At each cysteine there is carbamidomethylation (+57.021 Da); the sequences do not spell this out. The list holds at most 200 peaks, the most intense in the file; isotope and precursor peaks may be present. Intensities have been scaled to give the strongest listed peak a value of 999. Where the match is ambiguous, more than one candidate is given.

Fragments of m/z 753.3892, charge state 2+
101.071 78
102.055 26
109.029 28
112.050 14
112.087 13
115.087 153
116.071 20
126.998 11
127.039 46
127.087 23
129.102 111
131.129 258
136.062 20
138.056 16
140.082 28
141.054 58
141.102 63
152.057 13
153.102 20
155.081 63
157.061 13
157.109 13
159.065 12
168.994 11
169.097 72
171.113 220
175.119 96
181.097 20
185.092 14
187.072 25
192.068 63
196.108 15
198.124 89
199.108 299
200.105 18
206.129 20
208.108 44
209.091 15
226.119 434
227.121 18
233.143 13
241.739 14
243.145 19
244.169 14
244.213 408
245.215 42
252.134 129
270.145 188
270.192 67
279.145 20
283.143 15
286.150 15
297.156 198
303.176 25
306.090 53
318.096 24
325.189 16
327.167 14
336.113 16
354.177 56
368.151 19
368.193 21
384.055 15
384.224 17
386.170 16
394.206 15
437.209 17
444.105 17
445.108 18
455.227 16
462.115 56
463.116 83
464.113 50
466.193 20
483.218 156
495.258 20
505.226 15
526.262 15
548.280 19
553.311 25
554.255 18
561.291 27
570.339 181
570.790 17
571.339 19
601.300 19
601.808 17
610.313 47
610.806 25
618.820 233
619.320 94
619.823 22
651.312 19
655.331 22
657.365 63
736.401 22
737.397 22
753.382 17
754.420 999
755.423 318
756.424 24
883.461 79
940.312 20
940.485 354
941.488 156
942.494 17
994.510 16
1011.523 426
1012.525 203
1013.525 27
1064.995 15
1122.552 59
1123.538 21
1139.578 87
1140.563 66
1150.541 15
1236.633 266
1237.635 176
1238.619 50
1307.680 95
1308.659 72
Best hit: TPAPQAGEPSPGLGAR
Confidence: 0.99
Mods: none; Monoisotopic mass: 1504.7634 Da; Mass error: +0.3 ppm; Intensity explained: 57%; Organism: Homo sapiens; Neutral mass: 1504.764 Da; Residues whose order the peaks leave open: T1-P2, E8-P9, P11-L13, G14-A15
Annotated peaks:
y1: 175.12
y3: 303.18
y6: 570.34
y7: 657.37
y9: 883.46
y10: 940.49
y11: 1011.52
y12: 1139.58
y13: 1236.63
y13++: 618.82
y14: 1307.68
b2: 199.11
b3: 270.15
b5: 495.26
y1-H2O: 157.11
y3-NH3: 286.15
y6-NH3: 553.31
y8-H2O: 736.40
y12-NH3: 1122.55
y12-H2O++: 561.29
y13-NH3++: 610.31
b2-H2O: 181.10
b3-H2O: 252.13
b6-H2O: 548.28
a2: 171.11
int. PG-CO: 127.09
int. PA-CO: 141.10
int. PG: 155.08
int. PA: 169.10
int. PS: 185.09
int. GE: 187.07
int. PQ-CO: 198.12
int. QA: 200.11
int. PQ: 226.12
int. APQ: 297.16
int. PGLG: 325.19
int. PQAG: 354.18
int. APQA: 368.19
int. QAGE: 386.17
int. PAPQ: 394.21
int. PQAGE: 483.22
Q immonium: 101.07
E immonium: 102.06
R-NH3 immonium: 112.09
int. PQ iso1: 227.12
y6 iso1: 571.34
y13++ iso1: 619.32
y13++ iso2: 619.82
y10 iso1: 941.49
y10 iso2: 942.49
y11 iso1: 1012.53
y11 iso2: 1013.53
y13 iso1: 1237.64

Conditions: The sample originates from Homo sapiens. The study characterises protein phosphorylation changes in human primary macrophages infected with influenza A virus (H3N2 Udorn) for 6 hours, compared with uninfected cells. Digested lysates were fractionated by strong cation exchange, and the fractions were phosphopeptide-enriched and analysed by LC-MS/MS. Experimental condition: material: primary macrophages; treatment: uninfected; time: 6 h; extract: phosphopeptide enrichment (iron affinity); method: Q Exactive positive DDA top10 HCD, 110 min gradient. Fragmentation used: HCD.